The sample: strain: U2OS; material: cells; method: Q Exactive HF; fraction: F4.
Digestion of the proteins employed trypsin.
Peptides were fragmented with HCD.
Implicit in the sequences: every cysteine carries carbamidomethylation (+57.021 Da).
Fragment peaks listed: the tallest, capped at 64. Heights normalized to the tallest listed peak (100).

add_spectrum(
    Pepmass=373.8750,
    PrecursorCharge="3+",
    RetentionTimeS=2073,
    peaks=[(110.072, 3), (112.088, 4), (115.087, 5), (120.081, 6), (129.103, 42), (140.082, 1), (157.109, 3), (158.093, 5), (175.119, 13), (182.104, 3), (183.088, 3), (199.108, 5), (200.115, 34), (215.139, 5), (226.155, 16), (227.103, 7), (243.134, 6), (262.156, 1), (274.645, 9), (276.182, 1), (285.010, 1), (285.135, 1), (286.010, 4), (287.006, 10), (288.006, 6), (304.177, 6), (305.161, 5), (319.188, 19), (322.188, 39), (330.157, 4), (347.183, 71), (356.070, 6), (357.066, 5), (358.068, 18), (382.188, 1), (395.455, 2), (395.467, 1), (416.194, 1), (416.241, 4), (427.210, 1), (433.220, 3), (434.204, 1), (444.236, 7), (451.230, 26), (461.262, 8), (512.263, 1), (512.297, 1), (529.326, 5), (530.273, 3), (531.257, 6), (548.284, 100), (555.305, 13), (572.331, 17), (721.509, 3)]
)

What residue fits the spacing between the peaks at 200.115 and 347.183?
The gap is 147.068, which matches phenylalanine (F), residue mass 147.068.

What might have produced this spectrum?
[Carbamyl]-RFPKPEFR
Chance of being right: 0.99

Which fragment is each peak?
112.088 = R-NH3 immonium | 120.081 = F immonium | 157.109 = y1-H2O | 158.093 = y1-NH3 | 175.119 = y1 | 199.108 = int. PE-CO | 200.115 = b1 | 226.155 = int. PK | 227.103 = int. PE | 274.645 = y4++ | 304.177 = y2-H2O | 305.161 = y2-NH3 | 319.188 = a2 | 322.188 = y2 | 330.157 = b2-NH3 | 347.183 = b2 | 416.241 = a3 | 427.210 = b3-NH3 | 433.220 = y3-H2O | 434.204 = y3-NH3 | 444.236 = b3 | 451.230 = y3 | 530.273 = y4-H2O | 531.257 = y4-NH3 | 548.284 = y4 | 555.305 = b4-NH3 | 572.331 = b4

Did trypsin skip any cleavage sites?
1 found, after R1.